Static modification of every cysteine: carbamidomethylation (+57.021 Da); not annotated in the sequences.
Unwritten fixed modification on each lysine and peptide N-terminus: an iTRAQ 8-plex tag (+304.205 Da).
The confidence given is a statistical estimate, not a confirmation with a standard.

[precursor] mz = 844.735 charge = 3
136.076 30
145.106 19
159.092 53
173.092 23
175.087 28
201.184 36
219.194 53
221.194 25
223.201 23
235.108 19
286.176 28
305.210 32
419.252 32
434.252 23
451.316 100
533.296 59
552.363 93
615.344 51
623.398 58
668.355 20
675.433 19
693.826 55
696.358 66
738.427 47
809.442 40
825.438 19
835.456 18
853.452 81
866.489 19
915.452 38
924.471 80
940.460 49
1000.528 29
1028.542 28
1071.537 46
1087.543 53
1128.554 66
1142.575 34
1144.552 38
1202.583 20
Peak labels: {"imm(Y)": 136.076, "imm(W)": 159.092, "internal AT": 173.092, "internal SF": 235.108, "whole tag": 305.210, "b1+": 419.252, "y1+": 451.316, "b2+": 533.296, "y2+": 552.363, "y3+": 623.398, "y9-H2O++": 693.826, "b3+": 696.358, "y4+": 738.427, "b4+": 809.442, "y5+": 853.452, "b5+": 924.471, "y6+": 1000.528, "b6+": 1071.537, "y7+": 1087.543, "b7+": 1128.554, "y8+": 1202.583}
Top candidate: NNYIDFGW(+15.99)DSFDDATK 70% or something else 30%
Precursor neutral mass: 2531.183 Da

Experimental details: The sample was taken from Phaeodactylum tricornutum. The sample: material: cells. Proteins were subjected to digestion with trypsin. What were the spectra measured on? LTQ Orbitrap Velos.